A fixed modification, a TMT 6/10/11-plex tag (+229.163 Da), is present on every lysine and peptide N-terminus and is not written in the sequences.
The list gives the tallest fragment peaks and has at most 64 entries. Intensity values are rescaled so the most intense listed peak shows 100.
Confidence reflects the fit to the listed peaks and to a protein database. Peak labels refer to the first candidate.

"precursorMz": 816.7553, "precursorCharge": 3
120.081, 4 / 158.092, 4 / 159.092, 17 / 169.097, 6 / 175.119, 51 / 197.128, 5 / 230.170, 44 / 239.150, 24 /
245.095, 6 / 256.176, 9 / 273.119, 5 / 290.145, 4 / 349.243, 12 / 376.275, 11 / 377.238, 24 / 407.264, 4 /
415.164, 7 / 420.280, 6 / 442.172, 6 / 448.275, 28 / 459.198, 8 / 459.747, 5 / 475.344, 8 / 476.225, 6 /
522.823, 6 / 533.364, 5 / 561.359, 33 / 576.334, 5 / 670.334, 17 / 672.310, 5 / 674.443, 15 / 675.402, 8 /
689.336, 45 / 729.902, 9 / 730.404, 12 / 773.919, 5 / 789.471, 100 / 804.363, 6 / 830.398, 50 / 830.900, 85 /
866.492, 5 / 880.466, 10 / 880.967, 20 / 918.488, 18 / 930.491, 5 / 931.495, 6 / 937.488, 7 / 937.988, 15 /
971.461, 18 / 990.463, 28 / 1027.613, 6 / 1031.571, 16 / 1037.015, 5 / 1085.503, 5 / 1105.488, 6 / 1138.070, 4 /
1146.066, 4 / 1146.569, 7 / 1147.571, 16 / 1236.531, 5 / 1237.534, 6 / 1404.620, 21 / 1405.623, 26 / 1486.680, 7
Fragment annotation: y1 +R at 175.119; y2 +D at 290.145; y3 +W at 476.225; y5 +NV at 689.336; y6 +D at 804.363; y8 +SV at 990.463; y9 +D at 1105.488; y10 +M at 1236.531; y12 +PA at 1404.620; y14++ +VR at 830.398; b1 +F at 377.238; b2 +A at 448.275; b3 +L at 561.359; b4 +L at 674.443; b5 +D at 789.471; b7++ +VR at 522.823; b11++ at 729.902; b14++ +SVD at 880.466; b15++ +N at 937.488; y1-NH3 at 158.092; y2-NH3 at 273.119; y3-NH3 at 459.198; y5-NH3 at 672.310; b7-NH3 at 1027.613; a1 at 349.243; a2 at 420.280; a3 at 533.364; int(PA) at 169.097; int(VR) at 256.176; int(PAMD) at 415.164; immonium F at 120.081; immonium W at 159.092; whole tag at 230.170; b11++ 13C at 730.404; y14++ 13C at 830.900; b14++ 13C at 880.967; b15++ 13C at 937.988; y10 13C at 1237.534; y12 13C at 1405.623
Putative peptide: FALLDVRPAMDSVDNVWDR, near certain
Chemical formula: C106[13C]4H171N28[15N]O32S
Explained intensity: 77%
Bond coverage: 15 of 18
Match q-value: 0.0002
Protein match: Holocytochrome c-type synthase (Cchl, Q9VD55)
Residues: 234-252
Protein's organism: Drosophila melanogaster
Observed mass: 2447.244 Da
Order not shown by the fragments: V6-R7, P8-A9, S12-V13

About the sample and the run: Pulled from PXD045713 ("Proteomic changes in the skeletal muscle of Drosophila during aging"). The specimen is from Drosophila melanogaster. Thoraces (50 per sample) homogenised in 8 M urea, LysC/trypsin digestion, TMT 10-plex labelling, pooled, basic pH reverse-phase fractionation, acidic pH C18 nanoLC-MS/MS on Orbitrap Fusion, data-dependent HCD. Recorded for this sample: run type: fraction series; strain: w1118; material: thorax (skeletal muscle), male; mixed conditions: age 1 week and 8 weeks; fraction: 8. Proteins were proteolysed with trypsin. The instrument was Orbitrap Fusion, and the fragmentation method was HCD.